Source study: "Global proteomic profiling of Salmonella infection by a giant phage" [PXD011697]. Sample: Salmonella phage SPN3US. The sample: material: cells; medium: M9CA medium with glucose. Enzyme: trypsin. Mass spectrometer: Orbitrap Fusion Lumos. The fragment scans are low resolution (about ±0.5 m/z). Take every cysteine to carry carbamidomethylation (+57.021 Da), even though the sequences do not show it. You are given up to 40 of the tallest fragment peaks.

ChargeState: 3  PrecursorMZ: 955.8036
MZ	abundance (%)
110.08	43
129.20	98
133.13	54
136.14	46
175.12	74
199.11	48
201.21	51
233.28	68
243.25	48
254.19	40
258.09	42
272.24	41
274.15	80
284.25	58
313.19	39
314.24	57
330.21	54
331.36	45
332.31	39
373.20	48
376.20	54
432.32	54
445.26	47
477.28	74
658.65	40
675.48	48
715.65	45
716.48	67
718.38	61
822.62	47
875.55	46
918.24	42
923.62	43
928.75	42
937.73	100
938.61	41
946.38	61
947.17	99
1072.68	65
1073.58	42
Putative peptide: RPVYSN[+0.9840]GQAVKDDPDFSISLGADGISR
Chance of being right: 85%
Formula: C123H193N35O44; Precursor error: -1.8 ppm; Share of listed intensity explained: 29%; Cleavages seen: 9 of 26; Stretches of unproven order: R1-P2, V3-N6, G7-A9, V10-D13, P14-D15, F16-I18, S19-L20, G21-D23, G24-S26
Ions assigned:
a1	129.20
imm(Y)	136.14
y1	175.12
b2	254.19
y4	432.32
y7	675.48
b13^2	716.48
b6	718.38
b15^2	822.62
y9	875.55
y18^2	946.38